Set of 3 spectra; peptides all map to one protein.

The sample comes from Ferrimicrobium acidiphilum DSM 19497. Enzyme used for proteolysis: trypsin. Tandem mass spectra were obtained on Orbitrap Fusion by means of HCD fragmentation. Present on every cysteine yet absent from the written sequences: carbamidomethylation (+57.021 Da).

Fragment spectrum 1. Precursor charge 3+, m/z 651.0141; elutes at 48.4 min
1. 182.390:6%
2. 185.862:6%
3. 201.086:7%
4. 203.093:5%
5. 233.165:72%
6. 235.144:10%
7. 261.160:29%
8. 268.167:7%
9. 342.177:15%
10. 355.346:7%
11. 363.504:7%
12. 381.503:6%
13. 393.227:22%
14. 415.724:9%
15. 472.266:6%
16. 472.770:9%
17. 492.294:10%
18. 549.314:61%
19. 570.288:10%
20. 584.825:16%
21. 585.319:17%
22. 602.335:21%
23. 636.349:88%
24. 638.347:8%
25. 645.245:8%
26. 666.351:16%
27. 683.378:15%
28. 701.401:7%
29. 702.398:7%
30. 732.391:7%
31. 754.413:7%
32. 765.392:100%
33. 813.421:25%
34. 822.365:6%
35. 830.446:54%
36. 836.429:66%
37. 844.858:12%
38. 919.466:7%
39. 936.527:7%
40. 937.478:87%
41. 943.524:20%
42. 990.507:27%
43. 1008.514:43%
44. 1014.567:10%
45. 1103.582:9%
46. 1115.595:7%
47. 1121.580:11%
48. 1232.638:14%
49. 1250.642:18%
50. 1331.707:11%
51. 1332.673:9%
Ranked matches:
1. FIAGNVVEIATAESGVFAR 0.99
Fragment ions:
ion	m/z
y(3)	393.23
y(4)	492.29
y(5)	549.31
y(6)	636.35
y(7)	765.39
y(8)	836.43
y(9)	937.48
y(10)	1008.51
y(12)	1250.64
b(2)	261.16
b(6)	602.34
b(7)	701.40
b(8)	830.45
b(9)	943.52
b(10)	1014.57
y(9)-H2O	919.47
y(10)-H2O	990.51
y(11)-H2O	1103.58
y(12)-H2O	1232.64
y(13)-H2O	1331.71
y(13)-NH3	1332.67
y(13)-H2O++	666.35
b(8)-NH3	813.42
a(2)	233.17
int(AE)	201.09
int(AGNV)	342.18

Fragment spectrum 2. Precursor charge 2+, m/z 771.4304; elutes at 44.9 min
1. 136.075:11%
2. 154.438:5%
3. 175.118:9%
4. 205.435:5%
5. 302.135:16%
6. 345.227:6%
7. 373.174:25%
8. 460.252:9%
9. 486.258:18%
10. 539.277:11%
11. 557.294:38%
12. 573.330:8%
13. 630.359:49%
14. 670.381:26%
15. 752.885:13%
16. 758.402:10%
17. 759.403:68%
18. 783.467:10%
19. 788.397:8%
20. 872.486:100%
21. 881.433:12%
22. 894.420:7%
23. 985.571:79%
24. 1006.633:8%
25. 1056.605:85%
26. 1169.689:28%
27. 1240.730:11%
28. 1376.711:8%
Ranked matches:
1. SDVALALIEGIDAVR 0.99
Fragment ions:
ion	m/z
y(1)	175.12
y(3)	345.23
y(4)	460.25
y(5)	573.33
y(6)	630.36
y(7)	759.40
y(8)	872.49
y(9)	985.57
y(10)	1056.61
y(11)	1169.69
y(12)	1240.73
b(3)	302.14
b(4)	373.17
b(5)	486.26
b(6)	557.29
b(7)	670.38
b(8)	783.47

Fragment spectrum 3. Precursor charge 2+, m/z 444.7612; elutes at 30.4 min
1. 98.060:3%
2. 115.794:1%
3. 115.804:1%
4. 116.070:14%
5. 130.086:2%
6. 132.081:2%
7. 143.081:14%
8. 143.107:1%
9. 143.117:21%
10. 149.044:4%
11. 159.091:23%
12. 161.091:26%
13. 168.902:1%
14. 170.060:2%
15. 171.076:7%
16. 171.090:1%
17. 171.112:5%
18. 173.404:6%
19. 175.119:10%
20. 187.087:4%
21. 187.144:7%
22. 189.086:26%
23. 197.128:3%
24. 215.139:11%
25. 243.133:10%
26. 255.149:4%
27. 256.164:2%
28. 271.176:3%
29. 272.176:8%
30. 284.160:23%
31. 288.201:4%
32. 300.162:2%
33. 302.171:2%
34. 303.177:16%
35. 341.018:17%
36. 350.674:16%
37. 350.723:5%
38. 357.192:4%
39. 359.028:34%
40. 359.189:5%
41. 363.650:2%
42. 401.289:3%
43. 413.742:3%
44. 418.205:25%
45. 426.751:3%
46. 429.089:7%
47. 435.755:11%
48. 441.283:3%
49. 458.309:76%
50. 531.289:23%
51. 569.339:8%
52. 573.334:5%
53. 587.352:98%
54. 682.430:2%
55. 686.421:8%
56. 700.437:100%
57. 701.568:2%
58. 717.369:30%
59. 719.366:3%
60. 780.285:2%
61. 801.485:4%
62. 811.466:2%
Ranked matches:
1. STLEGLLR 0.99
Fragment ions:
ion	m/z
y(1)	175.12
y(2)	288.20
y(3)	401.29
y(4)	458.31
y(5)	587.35
y(6)	700.44
y(6)++	350.72
y(7)	801.49
b(2)	189.09
b(3)	302.17
y(2)-NH3	271.18
y(4)-NH3	441.28
y(5)-H2O	569.34
y(6)-H2O	682.43
b(2)-H2O	171.08
b(3)-H2O	284.16
a(2)	161.09
parent-H2O++	435.76
int(TL-CO)	187.14
int(TL-H2O)	197.13
int(TL)	215.14
int(LE)	243.13
Likely also present: GIWLDAGR, 2+, precursor 444.24. Ions: b(2) 171.11, y(3) 303.18, b(3) 357.19, y(4) 418.21, y(5) 531.29, y(6) 717.37

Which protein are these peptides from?
Glutamate 5-kinase (proB, A0A0D8FYY1).

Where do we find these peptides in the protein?
SDVALALIEGIDAVR (24-38), STLEGLLR (117-124), FIAGNVVEIATAESGVFAR (306-324).

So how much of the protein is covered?
42 of the 363 residues, or 12%.